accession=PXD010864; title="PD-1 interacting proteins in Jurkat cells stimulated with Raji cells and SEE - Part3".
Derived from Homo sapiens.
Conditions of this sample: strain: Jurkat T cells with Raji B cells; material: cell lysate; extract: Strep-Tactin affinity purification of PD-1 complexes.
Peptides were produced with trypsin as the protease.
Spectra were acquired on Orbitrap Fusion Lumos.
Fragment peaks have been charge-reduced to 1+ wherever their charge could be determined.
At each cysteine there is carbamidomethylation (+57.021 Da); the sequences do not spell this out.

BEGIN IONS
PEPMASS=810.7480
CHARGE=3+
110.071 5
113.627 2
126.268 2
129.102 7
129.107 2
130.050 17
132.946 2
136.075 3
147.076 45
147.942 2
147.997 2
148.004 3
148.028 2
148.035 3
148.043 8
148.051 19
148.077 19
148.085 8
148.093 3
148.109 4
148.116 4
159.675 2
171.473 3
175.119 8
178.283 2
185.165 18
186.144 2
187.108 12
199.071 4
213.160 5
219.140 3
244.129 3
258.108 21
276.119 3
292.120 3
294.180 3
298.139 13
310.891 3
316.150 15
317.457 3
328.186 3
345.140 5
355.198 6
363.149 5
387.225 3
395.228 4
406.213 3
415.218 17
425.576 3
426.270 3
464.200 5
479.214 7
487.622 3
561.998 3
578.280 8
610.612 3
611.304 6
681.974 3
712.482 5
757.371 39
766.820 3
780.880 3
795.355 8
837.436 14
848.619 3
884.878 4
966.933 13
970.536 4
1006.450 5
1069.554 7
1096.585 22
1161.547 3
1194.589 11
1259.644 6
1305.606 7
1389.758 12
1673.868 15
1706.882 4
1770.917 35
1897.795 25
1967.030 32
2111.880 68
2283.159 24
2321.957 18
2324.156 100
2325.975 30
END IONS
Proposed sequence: VSEVYPEKEELKELPPVTSEQ
Confidence: confident, 99%
Elemental formula: C108H172N24O39; Matched intensity: 38%; Bond coverage: 10 of 20; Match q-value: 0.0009; Protein's organism: Homo sapiens
Ion assignments: y1-NH3 = 130.050 | immonium Y = 136.075 | y1 = 147.076 | b2 = 187.108 | y2-H2O = 258.108 | y2 = 276.119 | internal-PPV = 294.180 | b3-H2O = 298.139 | b3 = 316.150 | y3-H2O = 345.140 | internal-PEK = 355.198 | y3 = 363.149 | a4 = 387.225 | internal-PPVT = 395.228 | b4 = 415.218 | y4 = 464.200 | internal-SEVY = 479.214 | b5 = 578.280 | internal-PPVTSE = 611.304 | y7 = 757.371 | b14^2+ = 837.436 | b19-NH3^2+ = 1069.554 | b14 = 1673.868 | b15 = 1770.917 | b17 = 1967.030